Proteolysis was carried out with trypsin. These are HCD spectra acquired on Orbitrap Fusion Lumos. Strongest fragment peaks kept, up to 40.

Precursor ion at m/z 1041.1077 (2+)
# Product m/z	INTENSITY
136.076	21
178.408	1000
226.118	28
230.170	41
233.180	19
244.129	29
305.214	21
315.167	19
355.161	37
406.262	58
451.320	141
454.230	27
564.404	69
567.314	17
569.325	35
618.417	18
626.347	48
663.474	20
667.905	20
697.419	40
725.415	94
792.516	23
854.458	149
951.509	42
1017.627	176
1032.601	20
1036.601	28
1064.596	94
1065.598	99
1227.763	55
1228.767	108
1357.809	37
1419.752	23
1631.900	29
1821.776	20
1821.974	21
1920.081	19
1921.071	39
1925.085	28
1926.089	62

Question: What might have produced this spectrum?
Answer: [TMTpro]-TYGVEPLPQEVLK[TMTpro]
Chance of being right: 0.99

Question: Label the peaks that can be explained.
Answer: 136.076 -> Y immonium | 305.214 -> intact tag | 355.161 -> internal-PQE | 406.262 -> b1 | 451.320 -> y1 | 454.230 -> internal-PQEV | 564.404 -> y2 | 567.314 -> internal-PQEVL | 569.325 -> b2 | 626.347 -> b3 | 663.474 -> y3 | 697.419 -> a4 | 725.415 -> b4 | 792.516 -> y4 | 854.458 -> b5 | 951.509 -> b6 | 1017.627 -> y6 | 1032.601 -> parent-NH3^2+ | 1036.601 -> a7 | 1064.596 -> b7 | 1065.598 -> b7 isotope | 1227.763 -> y8

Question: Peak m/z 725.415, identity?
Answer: The m/z 725.415 peak is b4, meaning the first 4 residues (TYGV), charge 1+.

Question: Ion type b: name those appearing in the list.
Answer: b1, b2, b3, b4, b5, b6 and b7.

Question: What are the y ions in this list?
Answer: y1, y2, y3, y4, y6 and y8.